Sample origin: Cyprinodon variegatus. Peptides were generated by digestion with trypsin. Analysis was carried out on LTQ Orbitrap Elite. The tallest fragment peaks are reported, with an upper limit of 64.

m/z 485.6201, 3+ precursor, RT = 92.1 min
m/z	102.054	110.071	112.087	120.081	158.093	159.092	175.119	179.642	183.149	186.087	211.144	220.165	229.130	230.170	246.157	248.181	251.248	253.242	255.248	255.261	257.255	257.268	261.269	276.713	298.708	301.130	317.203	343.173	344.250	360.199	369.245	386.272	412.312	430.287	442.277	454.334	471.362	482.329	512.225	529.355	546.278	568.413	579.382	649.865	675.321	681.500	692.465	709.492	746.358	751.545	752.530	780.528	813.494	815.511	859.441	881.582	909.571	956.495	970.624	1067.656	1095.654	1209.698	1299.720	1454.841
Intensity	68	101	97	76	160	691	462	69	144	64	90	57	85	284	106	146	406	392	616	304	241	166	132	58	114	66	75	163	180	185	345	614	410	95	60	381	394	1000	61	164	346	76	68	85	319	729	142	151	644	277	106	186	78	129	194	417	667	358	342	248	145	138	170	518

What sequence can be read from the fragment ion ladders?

With m/z 485.6201 and charge 3+, the precursor has a neutral mass of 1453.838 Da.

y ions, from the C-terminus, starting at water plus a proton (19.018):
y1 175.119: +156.101 = R
y2 246.157: +71.038 = A
y3 360.199: +114.042 = N
y4 546.278: +186.079 = W
y5 675.321: +129.043 = E
y6 746.358: +71.037 = A
y7 859.441: +113.083 = L/I
y8 956.495: +97.054 = P
What is left from the last y ion to MH+: 498.35 = a gap that may be L/I + R, after taking off the terminal +229.16 (this step gives no order)

For the b series, read from the N-terminus and start from a proton (1.007):
b1 386.272: +385.265 = R with the terminal +229.16
b(n) 709.492: +323.220 = a stretch that the mass alone does not identify
b(n) 780.528: +71.036 = A
b(n) 909.571: +129.043 = E
b(n) 1095.654: +186.083 = W
b(n) 1209.698: +114.044 = N
Interval from the last b ion to the full peptide (MH+ less H2O): 227.14 = a gap that may be A + R, or L/I + N, or Q + V (this step gives no order)

Across the two ladders, b 386.272 to the complement of y 956.495: 113.09 = L/I

The match is the peptide (+229.16)-RIPLAEWNAR. Its calculated mass is 1453.836 Da. The steps do not tell L from I, so the letters chosen there are not shown by the ladders.

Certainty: confident, 99%
Fragment annotation:
| m/z | ion |
|---|---|
| 175.119 | y1 |
| 246.157 | y2 |
| 360.199 | y3 |
| 546.278 | y4 |
| 675.321 | y5 |
| 746.358 | y6 |
| 859.441 | y7 |
| 956.495 | y8 |
| 386.272 | b1 |
| 298.708 | b3++ |
| 709.492 | b4 |
| 780.528 | b5 |
| 909.571 | b6 |
| 1095.654 | b7 |
| 1209.698 | b8 |
| 158.093 | y1-NH3 |
| 229.130 | y2-NH3 |
| 343.173 | y3-NH3 |
| 482.329 | b2-NH3 |
| 579.382 | b3-NH3 |
| 692.465 | b4-NH3 |
| 471.362 | a2 |
| 568.413 | a3 |
| 681.500 | a4 |
| 752.530 | a5 |
| 881.582 | a6 |
| 1067.656 | a7 |
| 1454.841 | p |
| 183.149 | internal IP-CO |
| 186.087 | internal NA |
| 211.144 | internal IP |
| 301.130 | internal WN |
| 102.054 | immonium E |
| 112.087 | immonium R-NH3 |
| 159.092 | immonium W |
| 230.170 | tag ion |